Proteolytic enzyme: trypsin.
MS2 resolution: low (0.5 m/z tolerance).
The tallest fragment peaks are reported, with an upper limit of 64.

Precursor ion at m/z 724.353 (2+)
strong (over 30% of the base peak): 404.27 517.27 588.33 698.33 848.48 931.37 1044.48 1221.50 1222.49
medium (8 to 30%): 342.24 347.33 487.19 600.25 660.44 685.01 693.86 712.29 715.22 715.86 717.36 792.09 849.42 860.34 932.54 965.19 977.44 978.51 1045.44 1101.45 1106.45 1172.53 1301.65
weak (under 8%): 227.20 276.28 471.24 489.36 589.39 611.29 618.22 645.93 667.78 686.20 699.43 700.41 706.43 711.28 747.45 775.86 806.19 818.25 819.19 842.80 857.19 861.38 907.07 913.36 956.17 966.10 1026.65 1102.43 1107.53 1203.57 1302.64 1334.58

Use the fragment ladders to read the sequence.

Neutral precursor mass: 1446.691 Da, from m/z 724.353 at charge 2+.

y series | from C-terminus | start H2O + H+ (19.018):
y2 276.28: +257.26 = tentatively A + W, or C(+57.02) + P, or E + K/Q, or R + T, order unknown
y3 347.33: +71.05 = A
y4 404.27: +56.94 = G
y5 517.27: +113.00 = L/I
y6 588.33: +71.06 = A
y7 717.36: +129.03 = E
y8 848.48: +131.12 = M
y9 977.44: +128.96 = E
y10 1106.45: +129.01 = E
y11 1221.50: +115.05 = D
y12 1334.58: +113.08 = L/I
Last y ion to whole peptide (MH+): 113.12 = L/I

b ladder as read from the N-terminus, with a proton (1.007) as the base:
b2 227.20: +226.19 = tentatively E + P, or L/I + L/I, order unknown
b3 342.24: +115.04 = D
b4 471.24: +129.00 = E
b5 600.25: +129.01 = E
b7 860.34: +260.09 = tentatively E + M, or F + L/I, or L/I + M(+15.99), or P + Y, order unknown
b8 931.37: +71.03 = A
b9 1044.48: +113.11 = L/I
b10 1101.45: +56.97 = G
b11 1172.53: +71.08 = A
b12 1301.65: +129.12 = E
The last b ion falls 128.04 short of MH+ minus water, which corresponds to K/Q

The peptide assignment is IIDEEMEAIGAEK, for which the calculated mass is 1446.691 Da. Caveat: nothing in these steps tells L from I or K from Q.

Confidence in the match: 99%
Fragment ions:
y11: 1221.50
y4: 404.27
y11 13C: 1222.49
b9: 1044.48
y8: 848.48
y6: 588.33
b8: 931.37
y5: 517.27
y7: 717.36
p-H2O^2+: 715.22
y9: 977.44
b9 13C: 1045.44
y8 13C: 849.42
y10: 1106.45
y9 13C: 978.51
b5: 600.25
b8 13C: 932.54
b10: 1101.45
b7: 860.34
b3: 342.24
y3: 347.33
b12: 1301.65
b11: 1172.53
y6 13C: 589.39
b4: 471.24
b7 13C: 861.38
y2: 276.28
y10 13C: 1107.53
b10 13C: 1102.43
b8-H2O: 913.36
b12 13C: 1302.64
y9^2+: 489.36
b2: 227.20
y11-H2O: 1203.57
y11^2+: 611.29
y12: 1334.58
y12^2+: 667.78